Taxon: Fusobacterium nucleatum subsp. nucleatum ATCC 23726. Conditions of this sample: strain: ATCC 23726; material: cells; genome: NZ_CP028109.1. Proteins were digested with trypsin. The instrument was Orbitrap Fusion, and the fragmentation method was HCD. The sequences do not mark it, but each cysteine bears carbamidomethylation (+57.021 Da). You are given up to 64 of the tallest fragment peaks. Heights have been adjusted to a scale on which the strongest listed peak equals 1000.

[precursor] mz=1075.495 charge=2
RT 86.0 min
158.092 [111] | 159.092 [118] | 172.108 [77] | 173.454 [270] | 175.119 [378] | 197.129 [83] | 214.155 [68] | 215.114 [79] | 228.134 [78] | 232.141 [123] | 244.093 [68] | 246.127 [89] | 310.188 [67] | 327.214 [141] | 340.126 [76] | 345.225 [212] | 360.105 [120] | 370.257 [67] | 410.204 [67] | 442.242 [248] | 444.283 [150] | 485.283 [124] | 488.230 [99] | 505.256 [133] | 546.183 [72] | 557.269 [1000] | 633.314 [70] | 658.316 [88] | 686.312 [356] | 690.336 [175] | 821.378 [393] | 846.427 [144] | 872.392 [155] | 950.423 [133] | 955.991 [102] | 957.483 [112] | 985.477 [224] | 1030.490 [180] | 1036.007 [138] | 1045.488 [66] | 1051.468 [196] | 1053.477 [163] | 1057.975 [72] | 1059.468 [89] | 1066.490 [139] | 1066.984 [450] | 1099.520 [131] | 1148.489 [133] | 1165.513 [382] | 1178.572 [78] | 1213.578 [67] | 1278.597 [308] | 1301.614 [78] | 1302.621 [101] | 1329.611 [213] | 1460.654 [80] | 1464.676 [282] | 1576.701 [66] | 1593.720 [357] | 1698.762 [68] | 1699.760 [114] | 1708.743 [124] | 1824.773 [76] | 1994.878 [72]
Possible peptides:
1) LGRDDEWLNTEMGQCLGR 0.99
PTMs: only the fixed ones | Molecular formula: C88H140N28O31S2 | Theoretical neutral mass: 2148.9681 Da | Intensity explained: 75% | Bonds covered: 15 of 17 | Protein match: Tetratricopeptide repeat protein (HMPREF0397_0107, D5RA72) | Location: 103-120 | Taxon: Fusobacterium nucleatum | Precursor neutral mass: 2148.975 Da
Annotation:
158.092 [111] <y1-NH3> | 159.092 [118] <W immonium> | 172.108 [77] <?> | 173.454 [270] <?> | 175.119 [378] <y1> | 197.129 [83] <?> | 214.155 [68] <?> | 215.114 [79] <y2-NH3> | 228.134 [78] <LN internal> | 232.141 [123] <y2> | 244.093 [68] <?> | 246.127 [89] <?> | 310.188 [67] <b3-NH3> | 327.214 [141] <b3> | 340.126 [76] <?> | 345.225 [212] <y3> | 360.105 [120] <DDE internal> | 370.257 [67] <?> | 410.204 [67] <?> | 442.242 [248] <b4> | 444.283 [150] <?> | 485.283 [124] <?> | 488.230 [99] <y4-NH3> | 505.256 [133] <y4> | 546.183 [72] <DDEW internal> | 557.269 [1000] <b5> | 633.314 [70] <y5> | 658.316 [88] <a6> | 686.312 [356] <b6> | 690.336 [175] <y6> | 821.378 [393] <y7> | 846.427 [144] <?> | 872.392 [155] <b7> | 950.423 [133] <y8> | 955.991 [102] <?> | 957.483 [112] <a8> | 985.477 [224] <b8> | 1030.490 [180] <?> | 1036.007 [138] <?> | 1045.488 [66] <?> | 1051.468 [196] <y9> | 1053.477 [163] <?> | 1057.975 [72] <?> | 1059.468 [89] <?> | 1066.490 [139] <precursor-H2O^2> | 1066.984 [450] <precursor-NH3^2> | 1099.520 [131] <b9> | 1148.489 [133] <y10-NH3> | 1165.513 [382] <y10> | 1178.572 [78] <?> | 1213.578 [67] <?> | 1278.597 [308] <y11> | 1301.614 [78] <a11> | 1302.621 [101] <a11 M+1> | 1329.611 [213] <b11> | 1460.654 [80] <b12> | 1464.676 [282] <y12> | 1576.701 [66] <y13-NH3> | 1593.720 [357] <y13> | 1698.762 [68] <?> | 1699.760 [114] <?> | 1708.743 [124] <y14> | 1824.773 [76] <?> | 1994.878 [72] <?>